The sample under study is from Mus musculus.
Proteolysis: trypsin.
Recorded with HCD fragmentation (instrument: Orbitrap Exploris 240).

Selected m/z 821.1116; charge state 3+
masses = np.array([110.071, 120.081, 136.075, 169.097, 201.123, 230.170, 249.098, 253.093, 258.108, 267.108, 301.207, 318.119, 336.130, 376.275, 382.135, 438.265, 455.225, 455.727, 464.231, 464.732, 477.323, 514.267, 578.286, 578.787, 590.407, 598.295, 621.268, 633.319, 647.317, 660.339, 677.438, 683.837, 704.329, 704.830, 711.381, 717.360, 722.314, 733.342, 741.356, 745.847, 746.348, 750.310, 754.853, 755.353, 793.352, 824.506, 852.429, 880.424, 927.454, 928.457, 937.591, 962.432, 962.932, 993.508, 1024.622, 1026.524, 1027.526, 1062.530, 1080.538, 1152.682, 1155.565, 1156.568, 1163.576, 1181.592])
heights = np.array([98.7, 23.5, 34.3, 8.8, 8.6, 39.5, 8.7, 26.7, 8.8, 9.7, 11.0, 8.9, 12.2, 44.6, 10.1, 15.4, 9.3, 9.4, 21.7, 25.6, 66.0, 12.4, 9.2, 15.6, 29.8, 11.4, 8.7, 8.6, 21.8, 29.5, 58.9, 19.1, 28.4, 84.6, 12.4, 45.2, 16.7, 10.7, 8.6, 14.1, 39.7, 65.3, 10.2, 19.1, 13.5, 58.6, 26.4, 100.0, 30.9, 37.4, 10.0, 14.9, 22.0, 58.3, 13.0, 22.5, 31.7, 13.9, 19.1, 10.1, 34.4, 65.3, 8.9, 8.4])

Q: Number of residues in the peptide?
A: Number of residues: 19.

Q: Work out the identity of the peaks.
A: 376.275 y1; 477.323 y2; 590.407 y3; 677.438 y4; 824.506 y5; 937.591 y6; 1024.622 y7; 1152.682 y9; 660.339 b4; 717.360 b5; 880.424 b6; 993.508 b7; 1080.538 b8; 1181.592 b9; 1062.530 b8-H2O; 1163.576 b9-H2O; 852.429 a6; 120.081 immonium F; 136.075 immonium Y; 230.170 cleaved tag

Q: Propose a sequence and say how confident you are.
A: [TMT6plex]-DSLDGYISTQGASLFSLTK[TMT6plex] (confidence 99%)

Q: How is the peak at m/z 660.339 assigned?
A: The identity of the m/z 660.339 peak is b4: the first 4 residues (DSLD), charge 1+.

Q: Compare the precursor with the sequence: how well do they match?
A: Theory gives m/z 821.1124; the error is then -1.0 ppm.

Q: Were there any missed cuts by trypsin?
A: No.